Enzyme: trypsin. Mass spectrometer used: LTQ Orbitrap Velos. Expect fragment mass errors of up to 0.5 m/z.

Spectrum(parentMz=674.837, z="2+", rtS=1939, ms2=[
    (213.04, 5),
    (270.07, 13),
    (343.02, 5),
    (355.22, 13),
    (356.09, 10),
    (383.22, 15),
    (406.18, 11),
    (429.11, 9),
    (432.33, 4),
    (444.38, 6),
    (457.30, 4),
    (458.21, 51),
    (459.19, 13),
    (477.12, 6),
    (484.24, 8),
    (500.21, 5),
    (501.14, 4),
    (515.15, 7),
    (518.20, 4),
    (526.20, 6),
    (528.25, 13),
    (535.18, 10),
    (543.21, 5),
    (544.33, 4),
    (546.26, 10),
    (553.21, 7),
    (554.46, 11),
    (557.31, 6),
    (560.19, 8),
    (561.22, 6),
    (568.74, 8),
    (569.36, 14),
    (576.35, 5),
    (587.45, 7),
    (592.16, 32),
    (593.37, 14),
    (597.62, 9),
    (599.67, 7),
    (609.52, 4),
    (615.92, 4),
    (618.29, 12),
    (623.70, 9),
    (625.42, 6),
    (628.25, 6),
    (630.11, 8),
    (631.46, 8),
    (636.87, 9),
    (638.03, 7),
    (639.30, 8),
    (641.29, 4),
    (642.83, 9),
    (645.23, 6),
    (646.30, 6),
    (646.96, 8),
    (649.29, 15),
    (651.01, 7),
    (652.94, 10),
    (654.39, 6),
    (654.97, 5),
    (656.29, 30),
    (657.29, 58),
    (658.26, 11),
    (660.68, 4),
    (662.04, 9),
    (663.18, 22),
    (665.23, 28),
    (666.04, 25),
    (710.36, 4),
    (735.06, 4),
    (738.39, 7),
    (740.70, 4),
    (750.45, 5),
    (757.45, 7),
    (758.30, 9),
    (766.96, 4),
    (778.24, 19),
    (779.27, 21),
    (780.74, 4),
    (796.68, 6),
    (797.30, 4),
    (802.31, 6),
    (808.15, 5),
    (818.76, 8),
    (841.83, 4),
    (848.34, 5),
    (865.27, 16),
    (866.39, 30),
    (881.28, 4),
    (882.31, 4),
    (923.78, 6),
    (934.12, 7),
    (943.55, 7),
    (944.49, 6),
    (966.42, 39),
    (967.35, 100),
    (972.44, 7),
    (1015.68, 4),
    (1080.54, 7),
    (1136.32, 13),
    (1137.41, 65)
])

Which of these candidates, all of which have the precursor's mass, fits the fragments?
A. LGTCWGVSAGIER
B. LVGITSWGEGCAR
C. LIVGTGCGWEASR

Chosen: B (LVGITSWGEGCAR).

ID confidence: 99%
Matched peaks: b2 213.04; b3 270.07; a4 355.22; b4 383.22; y4 406.18; b5 484.24; y5-NH3 518.20; y5 535.18; b6-H2O 553.21; y11++ 568.74; y6 592.16; y12++ 618.29; b7 757.45; y7 778.24; y8-NH3 848.34; y8 865.27; b9 943.55; y9 966.42; a10 972.44; y11 1136.32